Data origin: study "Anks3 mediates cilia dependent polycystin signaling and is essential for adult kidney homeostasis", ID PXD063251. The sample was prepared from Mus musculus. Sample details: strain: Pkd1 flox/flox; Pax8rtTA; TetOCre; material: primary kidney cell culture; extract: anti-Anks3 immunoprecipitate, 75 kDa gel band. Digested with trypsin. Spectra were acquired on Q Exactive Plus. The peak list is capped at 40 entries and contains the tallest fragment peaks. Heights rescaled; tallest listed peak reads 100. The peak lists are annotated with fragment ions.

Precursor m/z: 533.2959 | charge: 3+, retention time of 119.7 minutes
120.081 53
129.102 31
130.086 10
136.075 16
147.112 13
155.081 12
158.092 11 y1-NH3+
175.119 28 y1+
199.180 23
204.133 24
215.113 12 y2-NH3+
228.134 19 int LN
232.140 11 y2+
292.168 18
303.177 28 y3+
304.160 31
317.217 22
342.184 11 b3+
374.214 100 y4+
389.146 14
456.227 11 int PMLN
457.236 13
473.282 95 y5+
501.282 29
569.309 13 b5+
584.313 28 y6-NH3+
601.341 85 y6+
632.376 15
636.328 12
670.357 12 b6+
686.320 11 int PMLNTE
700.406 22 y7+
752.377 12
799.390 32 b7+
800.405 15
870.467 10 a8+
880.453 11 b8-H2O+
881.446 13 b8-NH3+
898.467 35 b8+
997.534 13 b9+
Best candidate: LPMLNTEVVQVAAGR
Est. probability: 98%
PTMs: none | Theoretical neutral mass: 1596.8658 Da | Intensity explained: 63% | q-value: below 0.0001 | Organism: Mus musculus | Precursor neutral mass: 1596.866 Da